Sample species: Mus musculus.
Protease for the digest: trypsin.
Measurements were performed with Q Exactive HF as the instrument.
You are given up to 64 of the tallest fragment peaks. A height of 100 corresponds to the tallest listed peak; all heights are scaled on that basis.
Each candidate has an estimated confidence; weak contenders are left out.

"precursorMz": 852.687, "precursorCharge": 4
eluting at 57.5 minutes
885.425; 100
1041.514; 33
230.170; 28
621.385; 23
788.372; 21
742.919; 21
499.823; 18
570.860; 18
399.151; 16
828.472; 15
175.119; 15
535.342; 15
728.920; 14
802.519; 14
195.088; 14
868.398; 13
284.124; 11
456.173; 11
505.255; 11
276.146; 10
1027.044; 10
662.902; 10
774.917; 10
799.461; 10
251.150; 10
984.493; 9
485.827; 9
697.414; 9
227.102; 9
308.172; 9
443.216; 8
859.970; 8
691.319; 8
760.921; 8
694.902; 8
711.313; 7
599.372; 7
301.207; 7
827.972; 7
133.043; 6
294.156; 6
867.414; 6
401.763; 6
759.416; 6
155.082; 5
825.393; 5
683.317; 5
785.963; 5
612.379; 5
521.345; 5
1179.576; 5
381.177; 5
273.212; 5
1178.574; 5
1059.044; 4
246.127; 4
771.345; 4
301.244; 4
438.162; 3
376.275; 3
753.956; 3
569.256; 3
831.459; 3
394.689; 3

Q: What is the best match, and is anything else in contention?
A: (tmt)-ASGK(tmt)PVAATM(ox)C(cam)IGPEGDLHGVPPGEC(cam)AVR
Chance of being right: 99%
Next best: none close

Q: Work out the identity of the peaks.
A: 885.425 = y8 | 1041.514 = y10 | 230.170 = whole tag | 621.385 = b9++ | 788.372 = y7 | 499.823 = b6++ | 570.860 = b8++ | 399.151 = PEGD internal | 175.119 = y1 | 535.342 = b7++ | 802.519 = b4 | 195.088 = HG internal | 868.398 = y8-NH3 | 284.124 = GPE internal | 505.255 = y4 | 774.917 = b11++ | 251.150 = LH internal | 984.493 = y9 | 227.102 = PE internal | 308.172 = LHG internal | 443.216 = y8++ | 859.970 = b13++ | 691.319 = y6 | 694.902 = b10++ | 599.372 = SGK(tmt)P internal | 301.207 = b1 | 133.043 = immonium C(cam) | 294.156 = HGV internal | 867.414 = y8-H2O | 401.763 = b4++ | 155.082 = GP internal | 612.379 = b9-H2O++ | 1179.576 = y11 isotope | 381.177 = PPGE internal | 273.212 = a1 | 1178.574 = y11 | 1059.044 = b17++ | 771.345 = y7-NH3 | 831.459 = b12++ | 394.689 = y7++

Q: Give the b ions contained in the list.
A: b1, b4, b6, b7, b8, b9, b10, b11, b12, b13 and b17.